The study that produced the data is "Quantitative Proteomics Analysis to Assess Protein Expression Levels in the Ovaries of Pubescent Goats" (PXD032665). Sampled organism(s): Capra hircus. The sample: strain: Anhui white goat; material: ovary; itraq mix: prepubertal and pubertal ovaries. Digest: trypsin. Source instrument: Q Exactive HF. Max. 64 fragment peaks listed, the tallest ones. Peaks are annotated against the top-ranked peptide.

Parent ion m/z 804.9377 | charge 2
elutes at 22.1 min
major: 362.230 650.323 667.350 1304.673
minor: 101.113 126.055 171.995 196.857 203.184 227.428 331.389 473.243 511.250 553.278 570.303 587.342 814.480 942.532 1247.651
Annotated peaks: y4 (473.243); y5 (570.303); y6 (667.350); y11 (1247.651); b1 (362.230); b3 (587.342); b5 (814.480); b6 (942.532); y5-NH3 (553.278); y6-NH3 (650.323)
Putative IDs:
1. [iTRAQ8plex]-GPQVQQPPPSNR (0.99)
Molecular formula: C62[13C]7H113N22[15N]O21
Monoisotopic mass: 1607.8687 Da
Backbone bonds with an ion: 6 of 11
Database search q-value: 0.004
Stretches of unproven order: P2-Q3, V4-Q5, P9-R12